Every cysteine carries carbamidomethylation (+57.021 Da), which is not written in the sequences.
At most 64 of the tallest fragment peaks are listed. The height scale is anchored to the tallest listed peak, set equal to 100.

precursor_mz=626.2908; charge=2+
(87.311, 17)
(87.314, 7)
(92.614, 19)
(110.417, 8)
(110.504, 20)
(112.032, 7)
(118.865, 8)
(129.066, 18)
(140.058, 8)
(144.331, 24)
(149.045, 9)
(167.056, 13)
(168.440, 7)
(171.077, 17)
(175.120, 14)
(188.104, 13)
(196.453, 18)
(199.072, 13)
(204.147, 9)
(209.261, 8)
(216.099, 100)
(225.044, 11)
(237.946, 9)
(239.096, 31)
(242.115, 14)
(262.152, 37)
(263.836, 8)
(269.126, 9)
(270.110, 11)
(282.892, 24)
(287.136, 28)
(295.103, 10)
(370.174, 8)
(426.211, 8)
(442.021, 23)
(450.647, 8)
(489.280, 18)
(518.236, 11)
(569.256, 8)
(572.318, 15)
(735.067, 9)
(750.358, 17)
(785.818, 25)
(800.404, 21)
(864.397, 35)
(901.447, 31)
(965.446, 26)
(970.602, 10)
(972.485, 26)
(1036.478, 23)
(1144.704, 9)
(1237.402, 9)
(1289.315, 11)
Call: TNATNNM(ox)NLSR [near certain, 99%]
Error: -0.2 ppm
Bond coverage: 7 of 10
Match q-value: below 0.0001
Organism: Sparus aurata
Measured neutral mass: 1250.567 Da
Assignments:
y1 +R: 175.120
y2 +S: 262.152
y4 +NL: 489.280
y6 +NM(ox): 750.358
y7 +N: 864.397
y8 +T: 965.446
y9 +A: 1036.478
b2 +TN: 216.099
b3 +A: 287.136
y5-CH4SO: 572.318
y7-CH4SO: 800.404
y8-CH4SO: 901.447
y9-CH4SO: 972.485
b2-NH3: 199.072
b3-H2O: 269.126
b3-NH3: 270.110
b4-H2O: 370.174
a2: 188.104

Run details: The sample was taken from Sparus aurata. Digestion of the proteins employed trypsin. The instrument was Q Exactive.